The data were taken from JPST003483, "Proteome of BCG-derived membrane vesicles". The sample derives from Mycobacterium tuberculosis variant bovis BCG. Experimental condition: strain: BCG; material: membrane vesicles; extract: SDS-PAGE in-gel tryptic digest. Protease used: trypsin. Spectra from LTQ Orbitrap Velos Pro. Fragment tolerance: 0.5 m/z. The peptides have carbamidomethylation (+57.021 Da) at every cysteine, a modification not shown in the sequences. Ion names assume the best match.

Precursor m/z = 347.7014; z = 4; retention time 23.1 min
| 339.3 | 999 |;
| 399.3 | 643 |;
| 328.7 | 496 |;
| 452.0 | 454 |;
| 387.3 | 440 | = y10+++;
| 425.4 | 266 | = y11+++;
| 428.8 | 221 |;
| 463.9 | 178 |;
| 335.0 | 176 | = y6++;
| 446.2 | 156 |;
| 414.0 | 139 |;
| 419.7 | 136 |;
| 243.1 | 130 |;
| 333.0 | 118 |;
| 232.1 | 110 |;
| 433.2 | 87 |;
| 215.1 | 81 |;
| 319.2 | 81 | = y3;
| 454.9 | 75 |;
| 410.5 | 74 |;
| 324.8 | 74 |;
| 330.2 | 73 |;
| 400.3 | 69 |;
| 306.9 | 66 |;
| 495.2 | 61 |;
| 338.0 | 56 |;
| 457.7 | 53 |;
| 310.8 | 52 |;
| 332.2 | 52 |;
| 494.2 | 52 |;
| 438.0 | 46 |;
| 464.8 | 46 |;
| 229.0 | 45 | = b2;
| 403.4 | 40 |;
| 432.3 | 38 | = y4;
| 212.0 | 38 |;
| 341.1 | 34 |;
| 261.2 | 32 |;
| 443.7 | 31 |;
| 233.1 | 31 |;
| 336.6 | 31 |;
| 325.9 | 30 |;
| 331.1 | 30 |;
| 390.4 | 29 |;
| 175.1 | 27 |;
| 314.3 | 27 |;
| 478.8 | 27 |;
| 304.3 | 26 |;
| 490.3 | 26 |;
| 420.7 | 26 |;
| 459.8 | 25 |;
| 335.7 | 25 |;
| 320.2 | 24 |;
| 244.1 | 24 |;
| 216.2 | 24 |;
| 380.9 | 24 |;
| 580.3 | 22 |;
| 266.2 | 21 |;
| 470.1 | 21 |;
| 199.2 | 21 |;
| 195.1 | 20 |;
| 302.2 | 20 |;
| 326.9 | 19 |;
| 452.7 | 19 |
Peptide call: NNLQLHHVLATK (near certain)
Modified residues: none; Chemical formula: C61H102N20O17; Theoretical neutral mass: 1386.7732 Da; Matched intensity: 16%; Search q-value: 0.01; From protein: Probable fatty acid methyltransferase Rv3720 (Rv3720, O69687); Precursor neutral mass: 1386.776 Da